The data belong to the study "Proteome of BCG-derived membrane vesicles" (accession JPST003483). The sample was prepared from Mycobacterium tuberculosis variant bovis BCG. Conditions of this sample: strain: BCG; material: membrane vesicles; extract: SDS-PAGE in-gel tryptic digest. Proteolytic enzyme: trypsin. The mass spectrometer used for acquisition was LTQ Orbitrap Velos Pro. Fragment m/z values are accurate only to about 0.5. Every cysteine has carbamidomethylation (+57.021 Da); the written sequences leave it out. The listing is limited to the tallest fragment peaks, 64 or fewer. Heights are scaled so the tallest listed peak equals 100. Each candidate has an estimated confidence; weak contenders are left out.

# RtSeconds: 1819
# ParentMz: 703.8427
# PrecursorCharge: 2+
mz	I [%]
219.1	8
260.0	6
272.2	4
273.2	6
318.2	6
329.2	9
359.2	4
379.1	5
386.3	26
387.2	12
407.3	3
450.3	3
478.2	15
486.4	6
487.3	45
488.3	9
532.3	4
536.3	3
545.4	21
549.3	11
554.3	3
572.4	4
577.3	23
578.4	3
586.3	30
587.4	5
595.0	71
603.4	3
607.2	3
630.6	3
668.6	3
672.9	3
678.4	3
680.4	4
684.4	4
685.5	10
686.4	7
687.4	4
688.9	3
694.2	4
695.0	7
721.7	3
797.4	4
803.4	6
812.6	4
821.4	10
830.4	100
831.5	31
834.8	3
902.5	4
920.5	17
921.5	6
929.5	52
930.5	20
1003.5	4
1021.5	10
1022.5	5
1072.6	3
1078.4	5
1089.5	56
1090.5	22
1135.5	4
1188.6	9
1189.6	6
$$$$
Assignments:
- 272.2: y2 +PR
- 329.2: y3 +G
- 386.3: y4 +G
- 487.3: y5 +T
- 586.3: y6 +V
- 830.4: y8 +ED
- 929.5: y9 +V
- 1089.5: y10 +C
- 545.4: y10(2+)
- 1188.6: y11 +V
- 595.0: y11(2+)
- 219.1: b2 +FA
- 318.2: b3 +V
- 478.2: b4 +C
- 577.3: b5 +V
- 821.4: b7 +ED
- 920.5: b8 +V
- 1021.5: b9 +T
- 1078.4: b10 +G
- 1135.5: b11 +G
- 684.4: y7-NH3
- 1072.6: y10-NH3
- 803.4: b7-H2O
- 902.5: b8-H2O
- 1003.5: b9-H2O
- 450.3: a4
- 549.3: a5
- 695.0: precursor-H2O(2+)
- 488.3: y5 isotope
- 578.4: b5 isotope
- 587.4: y6 isotope
- 831.5: y8 isotope
- 921.5: b8 isotope
- 930.5: y9 isotope
- 1022.5: b9 isotope
- 1090.5: y10 isotope
- 1189.6: y11 isotope
Proposed sequence: FAVCVEDVTGGPR (confident)
Modifications: only the fixed ones; Elemental formula: C60H95N17O20S; Calculated mass: 1405.6660 Da; Precursor mass error: +3.4 ppm; Intensity explained: 85%; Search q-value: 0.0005; Order not fixed by the main ion series: F1-A2, E6-D7, P12-R13